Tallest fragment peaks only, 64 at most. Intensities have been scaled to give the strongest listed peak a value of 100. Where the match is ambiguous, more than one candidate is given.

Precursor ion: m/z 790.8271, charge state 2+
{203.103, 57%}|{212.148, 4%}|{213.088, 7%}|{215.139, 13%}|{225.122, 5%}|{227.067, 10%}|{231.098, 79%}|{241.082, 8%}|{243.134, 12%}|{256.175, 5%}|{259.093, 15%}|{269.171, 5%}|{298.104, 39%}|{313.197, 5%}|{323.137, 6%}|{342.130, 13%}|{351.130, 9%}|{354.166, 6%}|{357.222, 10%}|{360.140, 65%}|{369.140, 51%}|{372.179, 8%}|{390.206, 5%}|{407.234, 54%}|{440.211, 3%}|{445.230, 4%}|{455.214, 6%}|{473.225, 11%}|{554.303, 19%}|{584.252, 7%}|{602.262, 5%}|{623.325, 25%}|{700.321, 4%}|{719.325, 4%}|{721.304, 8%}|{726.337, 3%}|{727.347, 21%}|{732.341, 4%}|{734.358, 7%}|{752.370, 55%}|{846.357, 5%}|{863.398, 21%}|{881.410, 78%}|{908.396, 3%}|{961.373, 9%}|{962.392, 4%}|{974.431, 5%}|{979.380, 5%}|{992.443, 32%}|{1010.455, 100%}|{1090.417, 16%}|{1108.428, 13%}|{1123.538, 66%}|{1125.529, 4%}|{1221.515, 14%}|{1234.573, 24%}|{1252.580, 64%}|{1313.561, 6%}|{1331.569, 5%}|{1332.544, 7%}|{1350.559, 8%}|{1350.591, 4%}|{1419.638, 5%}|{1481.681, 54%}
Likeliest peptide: TEELEEES[Phospho]FPER[Label:13C(6)]
Conf.: 99%
Modifications: phosphorylation on S8 and a heavy SILAC label on R12
Formula: C57[13C]6H96N15O30P
Calculated mass: 1579.6386 Da
Error: +0.6 ppm
Intensity explained: 70%
Bonds covered: 7 of 11
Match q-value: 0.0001
Neutral mass: 1579.640 Da
What each peak is:
{203.103, 57%} = a2|{212.148, 4%} = unknown|{213.088, 7%} = b2-H2O|{215.139, 13%} = internal-EL-CO|{225.122, 5%} = internal-EL-H2O|{227.067, 10%} = unknown|{231.098, 79%} = b2|{241.082, 8%} = internal-EE-H2O|{243.134, 12%} = internal-EL|{256.175, 5%} = unknown|{259.093, 15%} = internal-EE|{269.171, 5%} = unknown|{298.104, 39%} = unknown|{313.197, 5%} = unknown|{323.137, 6%} = unknown|{342.130, 13%} = b3-H2O|{351.130, 9%} = unknown|{354.166, 6%} = internal-EEL-H2O|{357.222, 10%} = unknown|{360.140, 65%} = b3|{369.140, 51%} = unknown|{372.179, 8%} = internal-EEL|{390.206, 5%} = y3-NH3|{407.234, 54%} = y3|{440.211, 3%} = unknown|{445.230, 4%} = a4|{455.214, 6%} = b4-H2O|{473.225, 11%} = b4|{554.303, 19%} = y4|{584.252, 7%} = b5-H2O|{602.262, 5%} = b5|{623.325, 25%} = y5-H3PO4|{700.321, 4%} = unknown|{719.325, 4%} = unknown|{721.304, 8%} = y5|{726.337, 3%} = unknown|{727.347, 21%} = unknown|{732.341, 4%} = unknown|{734.358, 7%} = unknown|{752.370, 55%} = y6-H3PO4|{846.357, 5%} = unknown|{863.398, 21%} = unknown|{881.410, 78%} = y7-H3PO4|{908.396, 3%} = unknown|{961.373, 9%} = y7-H2O|{962.392, 4%} = unknown|{974.431, 5%} = unknown|{979.380, 5%} = y7|{992.443, 32%} = unknown|{1010.455, 100%} = y8-H3PO4|{1090.417, 16%} = y8-H2O|{1108.428, 13%} = y8|{1123.538, 66%} = y9-H3PO4|{1125.529, 4%} = unknown|{1221.515, 14%} = y9|{1234.573, 24%} = unknown|{1252.580, 64%} = y10-H3PO4|{1313.561, 6%} = unknown|{1331.569, 5%} = unknown|{1332.544, 7%} = y10-H2O|{1350.559, 8%} = y10|{1350.591, 4%} = unknown|{1419.638, 5%} = unknown|{1481.681, 54%} = unknown

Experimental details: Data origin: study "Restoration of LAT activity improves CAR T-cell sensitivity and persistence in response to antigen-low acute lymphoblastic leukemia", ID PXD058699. Organism(s): Homo sapiens. Peptides were produced with trypsin as the protease. The data come from Q Exactive HF-X. Peaks come from MaxQuant's processed lists, in which most multiply charged fragments are given as 1+.